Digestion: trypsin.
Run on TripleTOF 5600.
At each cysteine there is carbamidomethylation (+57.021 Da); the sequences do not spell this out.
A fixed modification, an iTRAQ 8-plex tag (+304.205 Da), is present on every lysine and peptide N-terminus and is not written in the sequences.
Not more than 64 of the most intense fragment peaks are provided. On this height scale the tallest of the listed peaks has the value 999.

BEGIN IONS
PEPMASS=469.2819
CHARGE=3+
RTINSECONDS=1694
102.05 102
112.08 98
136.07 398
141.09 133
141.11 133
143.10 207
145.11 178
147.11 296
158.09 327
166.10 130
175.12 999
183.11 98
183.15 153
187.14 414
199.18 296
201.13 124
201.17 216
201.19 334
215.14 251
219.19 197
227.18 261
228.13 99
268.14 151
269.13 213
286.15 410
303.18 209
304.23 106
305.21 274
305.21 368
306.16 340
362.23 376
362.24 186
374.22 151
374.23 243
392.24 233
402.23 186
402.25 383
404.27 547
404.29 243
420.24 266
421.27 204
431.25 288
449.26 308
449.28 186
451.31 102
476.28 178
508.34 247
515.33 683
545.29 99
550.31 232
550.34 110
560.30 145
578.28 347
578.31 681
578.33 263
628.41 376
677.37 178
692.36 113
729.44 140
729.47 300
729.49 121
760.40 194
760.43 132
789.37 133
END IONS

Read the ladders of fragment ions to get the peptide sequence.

Precursor: m/z 469.2819; charge: 3+; neutral mass: 1404.824 Da.

y ions in order from the C-terminus, measured from water plus a proton (19.018):
y1 175.12: +156.10 = R
y2 303.18: +128.06 = Q
y3 402.25: +99.07 = V
y4 515.33: +113.08 = L/I
y5 628.41: +113.08 = L/I
y6 729.47: +101.06 = T
The last y ion falls 676.36 short of MH+, which corresponds to a mass that would fit W + W, after taking off the terminal +304.21

Here is the b series, read from the N-terminus and starting from a proton (1.007):
b2 449.26: +448.25 = a gap that fits G + S, after taking off the terminal +304.21 (order open)
b3 578.31: +129.05 = E
b4 677.37: +99.06 = V

That gives <448.25>EVTLLVQR; these steps do not settle the rest. L stands for leucine or isoleucine, which have the same mass.

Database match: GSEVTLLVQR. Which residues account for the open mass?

[iTRAQ8plex]-GS accounts for the 448.25 gap (calc. 448.259).
The peptide's calculated mass is 1404.824 Da.

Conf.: confident
Fragment annotation:
ion	m/z
Imm-E	102.05
Imm-R-17	112.08
y1-17	158.09
y1	175.12
y2-17	286.15
y2	303.18
whole tag	305.21
y3	402.25
a2	421.27
b2-18	431.25
b2	449.26
y4	515.33
a3	550.31
b3-18	560.30
b3	578.31
y5	628.41
b4	677.37
y6	729.47
b5-18	760.43